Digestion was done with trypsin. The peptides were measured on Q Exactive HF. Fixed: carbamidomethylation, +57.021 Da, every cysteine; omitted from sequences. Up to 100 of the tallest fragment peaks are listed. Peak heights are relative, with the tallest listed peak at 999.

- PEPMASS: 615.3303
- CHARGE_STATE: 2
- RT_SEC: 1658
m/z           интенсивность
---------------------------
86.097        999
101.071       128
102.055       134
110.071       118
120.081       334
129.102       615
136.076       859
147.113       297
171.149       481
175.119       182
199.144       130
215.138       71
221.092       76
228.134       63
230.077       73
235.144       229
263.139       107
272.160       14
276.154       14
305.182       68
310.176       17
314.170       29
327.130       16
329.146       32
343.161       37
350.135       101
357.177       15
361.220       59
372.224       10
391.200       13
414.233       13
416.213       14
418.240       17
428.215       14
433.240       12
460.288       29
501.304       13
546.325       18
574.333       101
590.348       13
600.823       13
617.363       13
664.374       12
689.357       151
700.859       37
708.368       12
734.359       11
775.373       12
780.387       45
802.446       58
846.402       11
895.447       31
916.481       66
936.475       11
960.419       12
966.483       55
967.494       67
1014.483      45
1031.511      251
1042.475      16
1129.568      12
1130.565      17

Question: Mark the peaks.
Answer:
86.097 → imm. L/I
171.149 → a2
1031.511 → y9
175.119 → y1
689.357 → y6
199.144 → b2
574.333 → y5
230.077 → int DN
916.481 → y8
228.134 → int NL
361.220 → y3
802.446 → y7
1014.483 → y9-NH3
343.161 → int DNL
329.146 → int VDN
314.170 → b3
460.288 → y4
428.215 → b4

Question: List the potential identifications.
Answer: VVDNLDNVSVR (0.99)